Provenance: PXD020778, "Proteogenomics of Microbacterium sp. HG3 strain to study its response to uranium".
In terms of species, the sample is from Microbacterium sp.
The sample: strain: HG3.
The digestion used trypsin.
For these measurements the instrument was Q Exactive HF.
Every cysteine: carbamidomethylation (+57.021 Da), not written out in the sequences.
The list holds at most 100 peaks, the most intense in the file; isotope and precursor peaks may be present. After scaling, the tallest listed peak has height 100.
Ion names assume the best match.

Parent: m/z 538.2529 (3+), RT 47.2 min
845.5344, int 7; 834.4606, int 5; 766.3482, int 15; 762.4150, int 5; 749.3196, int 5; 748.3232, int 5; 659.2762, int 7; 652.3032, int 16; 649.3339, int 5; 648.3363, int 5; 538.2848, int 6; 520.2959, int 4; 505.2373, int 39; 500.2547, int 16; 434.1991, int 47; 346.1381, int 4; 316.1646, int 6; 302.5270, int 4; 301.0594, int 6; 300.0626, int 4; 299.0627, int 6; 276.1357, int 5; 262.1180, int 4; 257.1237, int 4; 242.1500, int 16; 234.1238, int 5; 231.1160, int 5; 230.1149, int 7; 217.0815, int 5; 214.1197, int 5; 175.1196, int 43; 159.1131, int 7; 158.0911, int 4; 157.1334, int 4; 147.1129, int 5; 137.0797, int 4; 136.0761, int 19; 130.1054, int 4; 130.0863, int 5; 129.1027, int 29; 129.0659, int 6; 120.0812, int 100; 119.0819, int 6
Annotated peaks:
y1	175.1196
y4	434.1991
y5	505.2373
y6	652.3032
y7	766.3482
b2	217.0815
b7	748.3232
y1-NH3	158.0911
b3-H2O	346.1381
b6-H2O	659.2762
int GA	129.0659
int VN	214.1197
int NF-CO	234.1238
int QQ	257.1237
int NF	262.1180
int FQ	276.1357
immonium F	120.0812
b7+i	749.3196
Putative peptide: ESFQQGAVNFAGSDR
Confidence in the match: confident, 99%
Chemical formula: C68H101N21O25; Theoretical neutral mass: 1611.7277 Da; Error: +5.6 ppm; Bond coverage: 7 of 14; Protein: Phosphate ABC transporter substrate-binding protein PstS (pstS, A0ACD4B4D9); Location: 87-101